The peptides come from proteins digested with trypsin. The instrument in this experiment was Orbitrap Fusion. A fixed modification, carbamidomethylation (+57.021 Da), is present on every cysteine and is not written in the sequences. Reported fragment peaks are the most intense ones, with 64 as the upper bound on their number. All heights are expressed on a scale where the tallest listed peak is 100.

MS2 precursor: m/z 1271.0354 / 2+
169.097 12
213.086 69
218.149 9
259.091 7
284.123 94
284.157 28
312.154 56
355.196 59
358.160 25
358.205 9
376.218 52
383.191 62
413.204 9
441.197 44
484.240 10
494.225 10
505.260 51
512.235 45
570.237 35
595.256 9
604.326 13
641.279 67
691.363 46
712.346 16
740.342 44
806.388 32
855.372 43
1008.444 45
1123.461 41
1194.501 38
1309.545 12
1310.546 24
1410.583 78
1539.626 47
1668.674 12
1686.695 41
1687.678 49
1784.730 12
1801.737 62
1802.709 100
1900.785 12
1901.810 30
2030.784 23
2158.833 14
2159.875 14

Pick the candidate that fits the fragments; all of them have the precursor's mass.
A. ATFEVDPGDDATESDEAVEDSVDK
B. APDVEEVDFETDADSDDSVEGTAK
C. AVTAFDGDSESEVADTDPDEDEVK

The answer is B, APDVEEVDFETDADSDDSVEGTAK.

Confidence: 99%
Peak assignments: 169.097 b2; 213.086 int PD; 218.149 y2; 259.091 int EE; 284.123 b3; 312.154 int PDV; 355.196 a4; 358.160 int VEE; 358.205 y4-18; 376.218 y4; 383.191 b4; 441.197 int PDVE; 484.240 a5; 494.225 b5-18; 505.260 y5; 512.235 b5; 570.237 int PDVEE; 604.326 y6; 641.279 b6; 691.363 y7; 712.346 a7; 740.342 b7; 806.388 y8; 855.372 b8; 1008.444 y10; 1123.461 y11; 1194.501 y12; 1309.545 y13; 1410.583 y14; 1539.626 y15; 1668.674 y16-18; 1686.695 y16; 1801.737 y17; 1900.785 y18